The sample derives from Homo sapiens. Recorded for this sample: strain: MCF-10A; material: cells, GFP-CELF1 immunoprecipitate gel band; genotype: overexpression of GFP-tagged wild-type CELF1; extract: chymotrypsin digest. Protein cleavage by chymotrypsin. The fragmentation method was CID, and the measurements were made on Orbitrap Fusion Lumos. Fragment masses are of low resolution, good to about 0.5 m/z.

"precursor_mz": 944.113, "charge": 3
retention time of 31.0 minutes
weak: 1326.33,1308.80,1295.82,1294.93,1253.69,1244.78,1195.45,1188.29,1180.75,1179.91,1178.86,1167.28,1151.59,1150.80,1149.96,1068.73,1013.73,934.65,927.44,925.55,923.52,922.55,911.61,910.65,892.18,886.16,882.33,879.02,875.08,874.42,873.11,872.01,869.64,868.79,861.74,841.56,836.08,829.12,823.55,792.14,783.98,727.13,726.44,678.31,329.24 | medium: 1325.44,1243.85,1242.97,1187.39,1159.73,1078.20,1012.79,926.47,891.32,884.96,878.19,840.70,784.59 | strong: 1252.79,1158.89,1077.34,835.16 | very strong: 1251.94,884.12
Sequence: NKTKPIWTRNPDDITNEEYGEFY (prob. 99%)
PTMs: none
Molecular formula: C127H184N32O42
Theoretical neutral mass: 2829.3246 Da
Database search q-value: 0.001
Protein: Heat shock protein HSP 90-alpha (HSP90AA1, P07900)
Location: 291-313
Organism: Homo sapiens
Order not fixed by the main ion series: N1-K2, T3-D12, N16-E17
Labelled peaks: y2 (329.24) | y5 (678.31) | b12 2+ (726.44) | b13 2+ (783.98) | b21 3+ (835.16) | b14 2+ (840.70) | b22 3+ (884.12) | b15 2+ (891.32) | b17 2+ (1012.79) | b18 2+ (1077.34) | b19 2+ (1158.89) | b20 2+ (1187.39) | b21-H2O 2+ or b21-NH3 2+ (1242.97) | b21 2+ (1251.94) | y21 2+ (1294.93) | b22 2+ (1325.44)